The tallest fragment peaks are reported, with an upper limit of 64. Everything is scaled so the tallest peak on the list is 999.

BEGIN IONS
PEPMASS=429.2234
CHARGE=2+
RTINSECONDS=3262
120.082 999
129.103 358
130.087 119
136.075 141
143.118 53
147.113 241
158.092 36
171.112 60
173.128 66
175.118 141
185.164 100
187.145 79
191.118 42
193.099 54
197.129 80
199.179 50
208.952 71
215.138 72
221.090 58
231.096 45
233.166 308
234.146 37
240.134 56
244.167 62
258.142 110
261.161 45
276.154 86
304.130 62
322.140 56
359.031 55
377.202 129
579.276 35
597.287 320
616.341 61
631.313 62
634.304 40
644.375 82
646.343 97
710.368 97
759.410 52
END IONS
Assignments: y1 = 147.113 | y2 = 276.154 | y3 = 377.202 | y5 = 597.287 | y6 = 710.368 | b2 = 261.161 | y1-H2O = 129.103 | y1-NH3 = 130.087 | y2-H2O = 258.142 | y5-H2O = 579.276 | a2 = 233.166 | LG-CO internal = 143.118 | LG internal = 171.112 | GY-CO internal = 193.099 | GY internal = 221.090 | TE internal = 231.096 | GYT-H2O internal = 304.130 | GYT internal = 322.140 | F immonium = 120.082 | Y immonium = 136.075
Call: FLGYTEK (confidence 99%)
Elemental formula: C41H60N8O12 | Monoisotopic mass: 856.4331 Da | Precursor error: -1.0 ppm | Intensity explained: 72% | Backbone bonds with an ion: 5 of 6 | Source protein: Epoxide hydrolase 1 (Ephx1, P07687) | Measured neutral mass: 856.432 Da | Residues the ladder does not order: G3-Y4

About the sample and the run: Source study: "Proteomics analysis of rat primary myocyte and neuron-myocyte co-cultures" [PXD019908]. The sample originates from Rattus norvegicus. Sample details: material: neonatal cardiomyocyte and sympathetic neuron co-culture cells; treatment: co-culture with sympathetic stellate neurons. The sample was digested using trypsin. Analysis was carried out on Q Exactive.